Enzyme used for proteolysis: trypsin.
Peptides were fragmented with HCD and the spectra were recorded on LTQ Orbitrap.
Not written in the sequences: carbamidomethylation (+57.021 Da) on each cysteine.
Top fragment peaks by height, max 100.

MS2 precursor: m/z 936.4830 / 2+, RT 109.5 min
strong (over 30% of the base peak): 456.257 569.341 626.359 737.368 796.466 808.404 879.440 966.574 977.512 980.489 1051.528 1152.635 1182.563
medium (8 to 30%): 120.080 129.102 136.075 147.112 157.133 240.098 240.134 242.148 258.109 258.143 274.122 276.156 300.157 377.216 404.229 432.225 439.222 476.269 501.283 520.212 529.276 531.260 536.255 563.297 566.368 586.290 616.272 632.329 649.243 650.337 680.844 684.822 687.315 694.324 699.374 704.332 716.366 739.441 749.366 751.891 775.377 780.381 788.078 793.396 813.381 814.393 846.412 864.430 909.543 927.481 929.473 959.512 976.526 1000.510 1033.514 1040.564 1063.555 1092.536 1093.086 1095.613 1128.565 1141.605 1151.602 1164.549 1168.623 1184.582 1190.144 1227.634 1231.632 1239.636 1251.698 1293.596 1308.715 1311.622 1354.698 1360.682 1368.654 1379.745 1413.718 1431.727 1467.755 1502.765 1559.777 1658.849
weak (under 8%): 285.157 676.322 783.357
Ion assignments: 120.080 -> imm F, 129.102 -> y1-H2O, 136.075 -> imm Y, 147.112 -> y1, 157.133 -> a2, 242.148 -> b3, 258.143 -> y2-H2O, 276.156 -> y2, 439.222 -> y3, 586.290 -> y4, 616.272 -> b6-NH3, 687.315 -> b7-NH3, 699.374 -> y5, 704.332 -> b7, 814.393 -> y6, 927.481 -> y7, 1040.564 -> y8, 1151.602 -> y9-NH3, 1168.623 -> y9, 1467.755 -> y12
Match: ALGYNNAQILDLFYEK (confidence 0.90)
Modifications: none
Theoretical neutral mass: 1870.9465 Da
Mass error: +2.6 ppm
Neutral mass: 1870.951 Da
Further peaks fit a co-eluting peptide: EKLCYVALDFEQEMATAASSSSLEK (3+, m/z 936.44): 476.269 -> y4, 531.260 -> b4, 650.337 -> y6, 694.324 -> b5, 737.368 -> y7, 793.396 -> b6, 808.404 -> y8, 864.430 -> b7, 879.440 -> y9, 977.512 -> b8, 980.489 -> y10, 1051.528 -> y11, 1092.536 -> b9, 1182.563 -> y12, 1368.654 -> b11